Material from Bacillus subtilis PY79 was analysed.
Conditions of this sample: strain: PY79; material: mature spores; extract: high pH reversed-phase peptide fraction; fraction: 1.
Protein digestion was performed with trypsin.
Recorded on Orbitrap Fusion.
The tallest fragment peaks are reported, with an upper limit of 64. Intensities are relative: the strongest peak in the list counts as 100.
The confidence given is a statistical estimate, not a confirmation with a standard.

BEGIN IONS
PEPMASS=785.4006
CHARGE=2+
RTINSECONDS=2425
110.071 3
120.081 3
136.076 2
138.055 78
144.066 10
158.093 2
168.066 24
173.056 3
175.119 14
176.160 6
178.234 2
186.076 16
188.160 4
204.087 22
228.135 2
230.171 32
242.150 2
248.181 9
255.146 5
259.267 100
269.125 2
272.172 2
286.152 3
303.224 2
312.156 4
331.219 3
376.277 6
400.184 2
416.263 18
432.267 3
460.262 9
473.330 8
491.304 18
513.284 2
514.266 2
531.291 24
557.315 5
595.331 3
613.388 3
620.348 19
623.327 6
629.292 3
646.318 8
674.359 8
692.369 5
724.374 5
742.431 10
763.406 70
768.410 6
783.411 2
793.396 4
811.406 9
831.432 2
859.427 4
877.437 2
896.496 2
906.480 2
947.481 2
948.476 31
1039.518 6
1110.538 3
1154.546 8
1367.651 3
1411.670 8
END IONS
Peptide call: [+229.1629]-TEYTSIDDLQR
ID confidence: 0.99
PTMs: a TMT 6/10/11-plex tag on the N-terminus | Formula: C64[13C]4H109N16[15N]O25 | Calculated monoisotopic mass: 1568.7885 Da | Explained intensity: 26% | Backbone bonds with an ion: 9 of 10 | Precursor neutral mass: 1568.787 Da
Fragment annotation: immonium Y = 136.076 | y1-NH3 = 158.093 | y1 = 175.119 | cleaved tag = 230.171 | y2-NH3 = 286.152 | a1 = 303.224 | b1 = 331.219 | y3 = 416.263 | a2 = 432.267 | b2 = 460.262 | y4-H2O = 513.284 | y4-NH3 = 514.266 | y4 = 531.291 | a3 = 595.331 | b3 = 623.327 | y5-NH3 = 629.292 | y5 = 646.318 | b4 = 724.374 | a5 = 783.411 | b5-H2O = 793.396 | b5 = 811.406 | b6-H2O = 906.480 | y8 = 947.481 | b7 = 1039.518 | y9 = 1110.538 | b8 = 1154.546